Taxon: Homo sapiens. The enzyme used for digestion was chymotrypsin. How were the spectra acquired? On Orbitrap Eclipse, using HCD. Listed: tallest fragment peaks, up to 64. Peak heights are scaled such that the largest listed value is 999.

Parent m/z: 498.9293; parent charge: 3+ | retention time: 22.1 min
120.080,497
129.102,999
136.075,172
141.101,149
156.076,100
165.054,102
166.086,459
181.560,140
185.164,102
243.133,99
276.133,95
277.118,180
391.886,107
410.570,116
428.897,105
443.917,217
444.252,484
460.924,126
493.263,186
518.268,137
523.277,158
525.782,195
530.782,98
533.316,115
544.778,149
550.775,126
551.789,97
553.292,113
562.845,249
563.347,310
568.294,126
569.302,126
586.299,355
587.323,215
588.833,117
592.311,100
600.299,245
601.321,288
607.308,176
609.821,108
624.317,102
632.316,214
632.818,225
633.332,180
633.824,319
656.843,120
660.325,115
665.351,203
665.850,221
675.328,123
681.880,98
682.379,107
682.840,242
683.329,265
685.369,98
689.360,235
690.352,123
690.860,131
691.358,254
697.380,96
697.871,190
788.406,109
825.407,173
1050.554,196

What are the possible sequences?
  ITREC[Carbamidomethyl]KEKGVQF (prob. 99%)

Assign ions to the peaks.
imm F 120.080
y1 166.086
b10++ 601.321
y11++ 691.358
y11-NH3++ 682.840
y6-H2O 689.360
y10-NH3++ isotope 632.818
b11++ isotope 665.850
y10-NH3++ 632.316
b11++ 665.351
precursor-NH3+++ 493.263
y2-NH3 277.118
b8++ 523.277
y6-NH3 690.352
b11-NH3++ 656.843
b5 660.325
b6 788.406
b10-H2O++ 592.311
b9++ 551.789
y2-H2O 276.133

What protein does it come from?
Alkyldihydroxyacetonephosphate synthase, peroxisomal (AGPS, O00116), residues 548 to 559.

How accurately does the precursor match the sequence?
The error is 0.0 ppm relative to the theoretical m/z of 498.9293.

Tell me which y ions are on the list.
y1 and y11.